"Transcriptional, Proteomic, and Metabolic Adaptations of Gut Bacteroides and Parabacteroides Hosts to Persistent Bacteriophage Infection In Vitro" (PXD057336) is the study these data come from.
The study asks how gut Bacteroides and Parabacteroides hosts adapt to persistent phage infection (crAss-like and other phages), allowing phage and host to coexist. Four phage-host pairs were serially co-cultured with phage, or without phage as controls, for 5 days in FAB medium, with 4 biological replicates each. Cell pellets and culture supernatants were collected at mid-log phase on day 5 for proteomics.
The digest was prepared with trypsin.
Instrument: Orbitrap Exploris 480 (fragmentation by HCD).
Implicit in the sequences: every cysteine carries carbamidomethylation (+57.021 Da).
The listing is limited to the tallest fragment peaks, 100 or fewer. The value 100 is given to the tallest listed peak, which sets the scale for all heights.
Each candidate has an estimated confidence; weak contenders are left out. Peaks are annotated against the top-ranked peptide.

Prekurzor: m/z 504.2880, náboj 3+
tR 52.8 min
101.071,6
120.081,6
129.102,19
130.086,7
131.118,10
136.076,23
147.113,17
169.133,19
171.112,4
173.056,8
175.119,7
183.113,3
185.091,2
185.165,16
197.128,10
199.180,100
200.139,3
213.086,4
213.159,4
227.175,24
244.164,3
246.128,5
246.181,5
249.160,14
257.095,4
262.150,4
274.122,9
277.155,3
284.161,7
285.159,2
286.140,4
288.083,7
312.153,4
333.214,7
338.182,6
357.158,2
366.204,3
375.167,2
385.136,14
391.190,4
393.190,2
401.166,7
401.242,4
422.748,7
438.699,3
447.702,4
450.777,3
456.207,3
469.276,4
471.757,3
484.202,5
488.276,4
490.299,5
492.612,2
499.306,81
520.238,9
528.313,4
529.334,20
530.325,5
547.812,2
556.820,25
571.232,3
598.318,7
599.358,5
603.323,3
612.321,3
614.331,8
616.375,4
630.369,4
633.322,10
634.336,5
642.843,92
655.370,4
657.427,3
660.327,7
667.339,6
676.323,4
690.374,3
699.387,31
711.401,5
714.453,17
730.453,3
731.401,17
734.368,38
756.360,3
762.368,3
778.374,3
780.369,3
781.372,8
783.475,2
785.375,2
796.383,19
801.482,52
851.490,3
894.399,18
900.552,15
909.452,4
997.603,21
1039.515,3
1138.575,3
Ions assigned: 129.102: y1-H2O | 130.086: y1-NH3 | 147.113: y1 | 169.133: int. PV-CO | 171.112: int. LG | 173.056: int. GD | 185.091: int. DP-CO | 197.128: int. PV | 199.180: a2 | 213.086: int. DP | 227.175: b2 | 246.181: y2 | 284.161: int. PVS | 286.140: int. LGD | 288.083: int. GDD | 312.153: int. DPV | 333.214: y3 | 385.136: int. GDDP | 401.166: int. LGDD | 401.242: y8++ | 450.777: y9++ | 469.276: int. PVSGK | 490.299: y10-H2O++ | 499.306: y10++ | 529.334: y5 | 547.812: y11-H2O++ | 556.820: y11++ | 614.331: y12++ | 634.336: y13-NH3++ | 642.843: y13++ | 657.427: y6 | 690.374: y14-H2O++ | 699.387: y14++ | 714.453: y7 | 783.475: y8-H2O | 801.482: y8 | 900.552: y9 | 997.603: y10
Interpretation: ILGDDPVSGKPVSVK
Posterior probability: 50%
Alternatives: LLGDDPVSGKPVSVK (50%)